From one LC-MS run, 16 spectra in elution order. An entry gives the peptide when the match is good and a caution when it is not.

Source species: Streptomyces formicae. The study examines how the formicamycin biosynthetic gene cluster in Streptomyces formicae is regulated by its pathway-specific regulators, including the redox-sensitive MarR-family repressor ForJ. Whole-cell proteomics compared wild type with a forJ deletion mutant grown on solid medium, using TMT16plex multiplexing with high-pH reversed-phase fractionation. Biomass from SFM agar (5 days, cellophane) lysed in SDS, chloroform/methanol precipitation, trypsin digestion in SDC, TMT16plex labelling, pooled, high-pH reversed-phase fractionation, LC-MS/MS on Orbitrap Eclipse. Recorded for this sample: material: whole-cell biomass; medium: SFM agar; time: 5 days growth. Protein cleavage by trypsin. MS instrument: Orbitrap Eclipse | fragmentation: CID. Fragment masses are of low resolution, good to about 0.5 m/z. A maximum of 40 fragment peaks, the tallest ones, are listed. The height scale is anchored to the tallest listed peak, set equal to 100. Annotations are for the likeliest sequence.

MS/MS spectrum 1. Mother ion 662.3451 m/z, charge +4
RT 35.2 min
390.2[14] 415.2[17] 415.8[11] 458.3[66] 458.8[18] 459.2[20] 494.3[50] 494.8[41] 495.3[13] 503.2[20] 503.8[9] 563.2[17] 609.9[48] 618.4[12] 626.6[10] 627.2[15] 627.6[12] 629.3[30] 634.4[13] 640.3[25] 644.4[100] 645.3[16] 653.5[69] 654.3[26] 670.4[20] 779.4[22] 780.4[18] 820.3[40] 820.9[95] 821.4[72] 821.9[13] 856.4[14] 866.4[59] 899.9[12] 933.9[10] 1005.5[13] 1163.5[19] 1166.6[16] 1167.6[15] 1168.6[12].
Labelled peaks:
m/z 390.2: y7++
m/z 618.4: b3
m/z 779.4: y7
m/z 820.9: y16++
m/z 856.4: y17++
m/z 899.9: y18++
m/z 933.9: b17++
m/z 1005.5: b8
m/z 1163.5: y11
Plausible peptides:
1. [TMTpro]-QQGASASAPPPQGQAGQPGQQPPR selected as M+2 65%
Observed mass: 2645.351 Da (M+2 peak)

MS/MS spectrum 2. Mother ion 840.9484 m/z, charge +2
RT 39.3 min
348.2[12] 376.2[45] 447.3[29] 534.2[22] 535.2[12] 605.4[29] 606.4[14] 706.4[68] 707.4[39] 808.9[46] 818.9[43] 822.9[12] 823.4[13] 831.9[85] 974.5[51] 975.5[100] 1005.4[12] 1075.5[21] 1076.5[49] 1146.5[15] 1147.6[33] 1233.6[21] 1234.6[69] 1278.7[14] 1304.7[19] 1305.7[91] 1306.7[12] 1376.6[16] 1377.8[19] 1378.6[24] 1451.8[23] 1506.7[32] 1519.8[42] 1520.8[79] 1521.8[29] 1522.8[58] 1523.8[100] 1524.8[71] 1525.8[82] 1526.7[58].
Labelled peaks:
m/z 348.2: a1
m/z 376.2: b1
m/z 447.3: b2
m/z 534.2: b3
m/z 605.4: b4
m/z 606.4: b4 iso1
m/z 706.4: b5
m/z 707.4: b5 iso1
m/z 831.9: precursor-H2O++
m/z 974.5: y10
m/z 1075.5: y11
m/z 1146.5: y12
m/z 1233.6: y13
m/z 1304.7: y14
m/z 1376.6: b13
Plausible peptides:
1. [TMTpro]-AASATPSSTAGAVER selected as M+1 90%
Observed mass: 1679.882 Da (M+1 peak)

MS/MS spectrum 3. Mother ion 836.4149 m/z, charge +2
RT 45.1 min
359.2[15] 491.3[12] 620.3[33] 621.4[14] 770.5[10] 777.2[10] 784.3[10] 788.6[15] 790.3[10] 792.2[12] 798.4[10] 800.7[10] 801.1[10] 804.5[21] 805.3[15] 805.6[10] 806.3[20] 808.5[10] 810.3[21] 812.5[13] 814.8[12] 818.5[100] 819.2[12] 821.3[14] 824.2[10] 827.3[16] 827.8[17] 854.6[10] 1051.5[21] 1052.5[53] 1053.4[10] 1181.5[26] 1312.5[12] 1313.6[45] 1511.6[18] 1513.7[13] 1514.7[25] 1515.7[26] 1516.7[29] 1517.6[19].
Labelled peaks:
m/z 359.2: y3
m/z 491.3: b1
m/z 620.3: b2
m/z 621.4: b2 iso1
m/z 770.5: b4-H2O
m/z 788.6: b4
m/z 1051.5: y10
m/z 1312.5: b9
Plausible peptides:
1. [TMTpro]-WEPASHANDSPR selected as M+1 55%
Observed mass: 1670.815 Da (M+1 peak)

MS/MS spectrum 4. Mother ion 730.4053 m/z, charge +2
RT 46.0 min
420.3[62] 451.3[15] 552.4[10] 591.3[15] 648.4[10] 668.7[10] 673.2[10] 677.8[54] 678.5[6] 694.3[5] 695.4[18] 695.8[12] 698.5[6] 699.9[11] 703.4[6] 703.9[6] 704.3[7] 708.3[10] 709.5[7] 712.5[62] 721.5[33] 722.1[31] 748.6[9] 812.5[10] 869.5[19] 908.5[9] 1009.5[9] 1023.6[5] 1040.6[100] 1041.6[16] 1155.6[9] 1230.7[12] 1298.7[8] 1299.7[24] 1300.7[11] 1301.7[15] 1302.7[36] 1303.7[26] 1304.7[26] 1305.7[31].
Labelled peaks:
m/z 420.3: b1
m/z 451.3: y1
m/z 552.4: y2
m/z 591.3: b3
m/z 648.4: b4
m/z 698.5: y3-NH3
m/z 721.5: precursor-H2O++
m/z 812.5: y4
m/z 869.5: y5
m/z 908.5: b6
m/z 1009.5: b7
m/z 1023.6: y7-NH3
m/z 1040.6: y7
m/z 1041.6: y7 iso1
Plausible peptides:
1. [TMTpro]-N[Deamidated]GNGPYTK[TMTpro] 90%
2. [TMTpro]-NGN[Deamidated]GPYTK[TMTpro] 10%
Observed mass: 1458.796 Da

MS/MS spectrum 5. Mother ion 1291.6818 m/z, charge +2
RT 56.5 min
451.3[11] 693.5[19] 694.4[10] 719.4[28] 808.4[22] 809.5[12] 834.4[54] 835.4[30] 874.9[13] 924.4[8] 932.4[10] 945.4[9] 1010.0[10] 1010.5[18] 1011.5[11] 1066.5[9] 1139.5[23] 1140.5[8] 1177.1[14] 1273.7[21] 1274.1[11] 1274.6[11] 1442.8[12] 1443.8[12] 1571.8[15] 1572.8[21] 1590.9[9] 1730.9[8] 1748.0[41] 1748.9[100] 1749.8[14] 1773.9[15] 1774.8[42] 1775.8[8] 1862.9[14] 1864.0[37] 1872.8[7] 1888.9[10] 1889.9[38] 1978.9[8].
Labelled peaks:
m/z 451.3: y1
m/z 693.5: y3
m/z 694.4: y3 iso1
m/z 719.4: b4
m/z 808.4: y4
m/z 809.5: y4 iso1
m/z 834.4: b5
m/z 835.4: b5 iso1
m/z 874.9: y10++
m/z 932.4: y11++
m/z 945.4: b12++
m/z 1010.5: y6
m/z 1011.5: y6 iso1
m/z 1066.5: b14++
m/z 1139.5: b8
m/z 1140.5: b8 iso1
m/z 1442.8: y7
m/z 1443.8: y7 iso1
m/z 1571.8: b9
m/z 1572.8: y8-NH3
m/z 1730.9: y10-NH3
m/z 1748.0: y10
m/z 1773.9: b11
m/z 1862.9: y11
m/z 1888.9: b12
Plausible peptides:
1. [TMTpro]-NANDDGTFK[TMTpro]SDDELK[TMTpro] selected as M+1 99%
Observed mass: 2581.349 Da (M+1 peak)

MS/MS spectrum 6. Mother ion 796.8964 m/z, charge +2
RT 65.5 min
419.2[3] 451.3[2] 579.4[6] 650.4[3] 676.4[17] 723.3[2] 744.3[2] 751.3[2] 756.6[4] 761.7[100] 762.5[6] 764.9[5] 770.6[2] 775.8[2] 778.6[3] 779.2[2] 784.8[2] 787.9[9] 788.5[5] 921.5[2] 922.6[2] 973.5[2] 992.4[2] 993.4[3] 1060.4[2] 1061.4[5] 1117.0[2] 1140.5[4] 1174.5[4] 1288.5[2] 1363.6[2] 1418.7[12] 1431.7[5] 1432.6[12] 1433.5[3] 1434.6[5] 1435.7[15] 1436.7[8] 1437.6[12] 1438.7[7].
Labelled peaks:
m/z 419.2: b1
m/z 761.7: b4-H2O
m/z 921.5: b6
m/z 992.4: b7
m/z 1060.4: y9
Plausible peptides:
1. [TMTpro]-NLSC[Carbamidomethyl]AAAFYDR selected as M+1 98%
Observed mass: 1591.778 Da (M+1 peak)

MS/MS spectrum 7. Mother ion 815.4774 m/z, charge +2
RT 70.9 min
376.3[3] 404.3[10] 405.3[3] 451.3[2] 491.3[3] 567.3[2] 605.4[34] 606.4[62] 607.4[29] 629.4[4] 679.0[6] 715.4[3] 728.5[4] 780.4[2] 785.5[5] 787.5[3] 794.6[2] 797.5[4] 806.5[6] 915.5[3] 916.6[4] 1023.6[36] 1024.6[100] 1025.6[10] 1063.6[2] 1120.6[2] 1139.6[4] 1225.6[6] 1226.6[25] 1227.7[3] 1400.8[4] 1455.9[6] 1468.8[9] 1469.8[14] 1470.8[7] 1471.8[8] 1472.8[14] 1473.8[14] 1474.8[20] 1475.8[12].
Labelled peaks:
m/z 376.3: a1
m/z 404.3: b1
m/z 405.3: b1 iso1
m/z 491.3: b2
m/z 567.3: y5
m/z 606.4: b3
m/z 607.4: b3 iso1
m/z 915.5: b6
m/z 1023.6: y9
m/z 1120.6: y10-H2O
m/z 1225.6: y11
Plausible peptides:
1. [TMTpro]-VSDPIVFGHVVR selected as M+1 70%
Observed mass: 1628.940 Da (M+1 peak)

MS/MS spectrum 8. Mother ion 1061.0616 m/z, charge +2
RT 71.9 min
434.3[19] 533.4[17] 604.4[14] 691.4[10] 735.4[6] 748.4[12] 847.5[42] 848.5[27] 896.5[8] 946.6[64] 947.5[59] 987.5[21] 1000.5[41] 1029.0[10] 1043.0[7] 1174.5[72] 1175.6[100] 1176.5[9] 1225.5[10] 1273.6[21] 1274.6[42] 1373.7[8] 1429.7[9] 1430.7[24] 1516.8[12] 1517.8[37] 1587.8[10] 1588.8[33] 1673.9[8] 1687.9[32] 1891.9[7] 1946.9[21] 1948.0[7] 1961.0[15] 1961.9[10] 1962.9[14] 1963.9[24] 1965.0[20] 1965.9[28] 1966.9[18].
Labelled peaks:
m/z 434.3: b1
m/z 533.4: b2
m/z 604.4: b3
m/z 691.4: b4
m/z 735.4: y7
m/z 748.4: b5
m/z 847.5: b6
m/z 848.5: b6 iso1
m/z 946.6: b7
m/z 1174.5: y12
m/z 1273.6: y13
m/z 1429.7: y15
m/z 1516.8: y16
m/z 1587.8: y17
Plausible peptides:
1. [TMTpro]-EVASGVVPSALASAESADR selected as M+1 90%
Observed mass: 2120.109 Da (M+1 peak)

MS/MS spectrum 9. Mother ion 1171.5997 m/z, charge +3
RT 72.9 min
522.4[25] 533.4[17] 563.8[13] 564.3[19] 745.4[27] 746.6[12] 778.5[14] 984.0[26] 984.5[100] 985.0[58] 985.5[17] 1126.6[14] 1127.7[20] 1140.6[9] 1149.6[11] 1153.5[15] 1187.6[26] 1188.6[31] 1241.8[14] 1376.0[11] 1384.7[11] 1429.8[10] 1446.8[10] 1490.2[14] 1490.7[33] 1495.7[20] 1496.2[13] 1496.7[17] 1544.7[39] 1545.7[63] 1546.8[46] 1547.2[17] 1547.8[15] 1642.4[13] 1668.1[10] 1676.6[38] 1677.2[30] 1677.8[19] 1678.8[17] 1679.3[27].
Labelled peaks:
m/z 522.4: y2
m/z 533.4: b2
m/z 563.8: y5++
m/z 745.4: b4
m/z 746.6: b4 iso1
m/z 984.0: y12++
m/z 1126.6: y5 or b18-H2O++
m/z 1187.6: b8
m/z 1241.8: y6
m/z 1429.8: b11
m/z 1490.2: y22++
m/z 1495.7: b22++
m/z 1544.7: b12
Plausible peptides:
1. [TMTpro]-DLPDQQADGGQDPWELAEDGK[TMTpro]DAK[TMTpro] selected as M+2 85%
Observed mass: 3511.777 Da (M+2 peak)

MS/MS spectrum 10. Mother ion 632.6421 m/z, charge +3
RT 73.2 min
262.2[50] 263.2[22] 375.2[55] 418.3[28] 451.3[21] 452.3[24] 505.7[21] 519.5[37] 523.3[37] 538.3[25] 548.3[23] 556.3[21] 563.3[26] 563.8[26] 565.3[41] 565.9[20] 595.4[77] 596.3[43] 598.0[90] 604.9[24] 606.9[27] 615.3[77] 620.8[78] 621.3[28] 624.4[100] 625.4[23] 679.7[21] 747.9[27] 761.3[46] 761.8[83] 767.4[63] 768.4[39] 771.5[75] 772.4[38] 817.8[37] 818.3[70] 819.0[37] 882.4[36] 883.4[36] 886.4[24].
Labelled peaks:
m/z 262.2: y2
m/z 375.2: y3
m/z 452.3: b1
m/z 505.7: y9++
m/z 523.3: b2
m/z 538.3: y4
m/z 556.3: b7-H2O++
m/z 563.3: y10++
m/z 565.3: b7++
m/z 595.4: y5
m/z 624.4: b3
m/z 625.4: b3 iso1
m/z 679.7: b10++
m/z 761.8: b11++
m/z 767.4: y7
m/z 768.4: y7 iso1
m/z 771.5: b4
m/z 772.4: b4 iso1
m/z 818.3: b12++
m/z 882.4: y8
m/z 886.4: b5
Plausible peptides:
1. [TMTpro]-FATFDQDGN[Deamidated]GYISR 95%
Observed mass: 1894.904 Da

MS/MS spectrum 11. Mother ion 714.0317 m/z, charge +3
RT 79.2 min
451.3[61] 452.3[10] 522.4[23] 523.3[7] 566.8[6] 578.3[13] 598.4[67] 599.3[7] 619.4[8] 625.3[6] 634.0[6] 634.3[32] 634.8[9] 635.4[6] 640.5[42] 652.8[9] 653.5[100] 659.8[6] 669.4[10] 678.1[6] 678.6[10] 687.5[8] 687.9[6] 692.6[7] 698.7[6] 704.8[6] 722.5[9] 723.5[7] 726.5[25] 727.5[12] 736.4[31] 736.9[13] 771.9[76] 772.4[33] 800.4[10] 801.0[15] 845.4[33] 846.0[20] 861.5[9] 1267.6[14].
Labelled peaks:
m/z 451.3: y1
m/z 452.3: y1 iso1
m/z 578.3: b3
m/z 598.4: y2
m/z 599.3: y2 iso1
m/z 625.3: b10-H2O++
m/z 634.3: b10++
m/z 640.5: y9++
m/z 669.4: y3
m/z 726.5: y4
m/z 727.5: y4 iso1
m/z 736.4: b12++
m/z 771.9: b13++
m/z 845.4: b14++
m/z 861.5: b6
m/z 1267.6: b10
Plausible peptides:
1. [TMTpro]-GTDPN[Deamidated]AYGDAFGAFK[TMTpro] 95%
Observed mass: 2139.073 Da

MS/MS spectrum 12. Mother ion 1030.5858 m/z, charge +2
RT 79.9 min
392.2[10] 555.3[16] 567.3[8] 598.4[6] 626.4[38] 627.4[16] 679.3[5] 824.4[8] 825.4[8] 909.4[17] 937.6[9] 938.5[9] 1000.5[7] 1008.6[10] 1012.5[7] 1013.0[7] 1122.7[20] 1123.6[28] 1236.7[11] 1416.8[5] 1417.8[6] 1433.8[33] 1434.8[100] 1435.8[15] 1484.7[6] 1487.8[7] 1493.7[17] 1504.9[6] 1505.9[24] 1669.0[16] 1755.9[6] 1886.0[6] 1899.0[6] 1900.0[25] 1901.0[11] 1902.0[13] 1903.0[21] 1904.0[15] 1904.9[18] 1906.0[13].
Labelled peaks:
m/z 392.2: b1
m/z 555.3: b2
m/z 598.4: a3
m/z 626.4: b3
m/z 627.4: b3 iso1
m/z 909.4: a6
m/z 937.6: b6
m/z 1008.6: y9
m/z 1122.7: y11
m/z 1416.8: y14-NH3
m/z 1417.8: y14-NH3 iso1
m/z 1433.8: y14
m/z 1487.8: y15-NH3
m/z 1504.9: y15
Plausible peptides:
1. [TMTpro]-SYAPTIGGLANHLATLR selected as M+1 80%
2. [TMTpro]-SYAPTIGGLAN[Deamidated]HLATLR 5%
Observed mass: 2059.157 Da (M+1 peak)

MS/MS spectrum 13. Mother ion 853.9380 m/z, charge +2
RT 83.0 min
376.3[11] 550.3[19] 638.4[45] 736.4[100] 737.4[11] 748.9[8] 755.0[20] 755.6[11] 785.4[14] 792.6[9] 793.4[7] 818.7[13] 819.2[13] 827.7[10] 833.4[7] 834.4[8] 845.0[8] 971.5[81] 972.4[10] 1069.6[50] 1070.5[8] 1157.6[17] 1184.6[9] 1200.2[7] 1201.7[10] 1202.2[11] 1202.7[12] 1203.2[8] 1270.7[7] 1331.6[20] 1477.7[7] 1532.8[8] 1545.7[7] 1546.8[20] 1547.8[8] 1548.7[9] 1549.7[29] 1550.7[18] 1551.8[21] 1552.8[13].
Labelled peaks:
m/z 376.3: b1
m/z 550.3: y4
m/z 638.4: b3
m/z 736.4: y6
m/z 737.4: y6 iso1
m/z 785.4: b4
m/z 833.4: y7-H2O
m/z 834.4: y7-NH3
m/z 845.0: precursor-H2O++
m/z 971.5: b6
m/z 972.4: b6 iso1
m/z 1069.6: y9
m/z 1070.5: y9 iso1
m/z 1157.6: b8
m/z 1184.6: y10
m/z 1270.7: b9
m/z 1331.6: y11
m/z 1532.8: b11
Plausible peptides:
1. [TMTpro]-AFDFAN[Deamidated]GEIYVR 99%
Observed mass: 1705.861 Da

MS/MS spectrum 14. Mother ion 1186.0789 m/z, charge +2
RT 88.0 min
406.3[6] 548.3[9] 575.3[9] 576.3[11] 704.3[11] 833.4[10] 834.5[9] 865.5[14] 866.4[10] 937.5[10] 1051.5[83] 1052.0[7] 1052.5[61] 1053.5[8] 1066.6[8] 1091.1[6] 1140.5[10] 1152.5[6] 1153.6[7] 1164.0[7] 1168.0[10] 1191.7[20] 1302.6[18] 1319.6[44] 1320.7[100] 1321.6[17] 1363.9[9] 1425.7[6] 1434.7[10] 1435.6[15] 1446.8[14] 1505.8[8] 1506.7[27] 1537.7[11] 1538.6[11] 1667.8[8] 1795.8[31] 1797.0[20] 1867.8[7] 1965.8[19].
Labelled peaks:
m/z 406.3: b1
m/z 548.3: a3
m/z 575.3: y5
m/z 576.3: b3
m/z 704.3: y6
m/z 833.4: y7
m/z 865.5: b5
m/z 866.4: b5 iso1
m/z 1051.5: b7
m/z 1152.5: a8
m/z 1302.6: y11-NH3
m/z 1319.6: y11
m/z 1434.7: y12
m/z 1505.8: y13
m/z 1537.7: b11
m/z 1538.6: b11 iso1
m/z 1795.8: b13
m/z 1797.0: b13 iso1
Plausible peptides:
1. [TMTpro]-TGLC[Carbamidomethyl]EADEPFLEEALTDR selected as M+1 90%
Observed mass: 2370.143 Da (M+1 peak)

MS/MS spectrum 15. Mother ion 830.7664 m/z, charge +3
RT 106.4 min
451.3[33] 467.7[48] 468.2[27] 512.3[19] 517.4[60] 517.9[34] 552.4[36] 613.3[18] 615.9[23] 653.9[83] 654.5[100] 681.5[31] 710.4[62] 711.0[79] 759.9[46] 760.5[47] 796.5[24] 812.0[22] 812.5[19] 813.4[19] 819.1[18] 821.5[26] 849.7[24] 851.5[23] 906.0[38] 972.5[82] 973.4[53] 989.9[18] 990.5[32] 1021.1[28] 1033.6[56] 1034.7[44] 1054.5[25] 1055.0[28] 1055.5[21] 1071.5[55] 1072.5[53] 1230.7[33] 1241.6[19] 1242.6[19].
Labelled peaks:
m/z 512.3: y3
m/z 613.3: y4
m/z 653.9: b10++
m/z 710.4: b11++
m/z 759.9: b12++
m/z 821.5: b5
m/z 972.5: y7
m/z 973.4: y7 iso1
m/z 990.5: b16++
m/z 1033.6: b7
m/z 1034.7: b7 iso1
m/z 1054.5: y8-NH3 or b17-H2O++
m/z 1071.5: y8
m/z 1241.6: y10
m/z 1242.6: y10 iso1
Plausible peptides:
1. [TMTpro]-FLAANLVSEGLVDEDTFW[Trp->Kynurenin]R 40%
Observed mass: 2489.277 Da

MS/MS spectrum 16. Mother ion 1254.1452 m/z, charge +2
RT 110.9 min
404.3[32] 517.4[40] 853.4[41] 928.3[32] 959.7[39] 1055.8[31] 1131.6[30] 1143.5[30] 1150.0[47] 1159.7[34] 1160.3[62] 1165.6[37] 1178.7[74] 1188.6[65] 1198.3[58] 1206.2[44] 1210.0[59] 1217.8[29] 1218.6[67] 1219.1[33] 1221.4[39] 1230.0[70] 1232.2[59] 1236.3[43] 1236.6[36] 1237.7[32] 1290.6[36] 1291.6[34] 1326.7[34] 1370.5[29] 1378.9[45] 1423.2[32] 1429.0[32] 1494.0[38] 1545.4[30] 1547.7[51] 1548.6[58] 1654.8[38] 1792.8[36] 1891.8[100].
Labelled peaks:
m/z 404.3: b1
m/z 517.4: b2
m/z 853.4: y7
m/z 959.7: b6
m/z 1055.8: y9
m/z 1217.8: b8
m/z 1547.7: y13
m/z 1548.6: y13 iso1
Plausible peptides:
1. [TMTpro]-VLVVEDEESFSDALSYMLR selected as M+1 65%
Observed mass: 2506.276 Da (M+1 peak)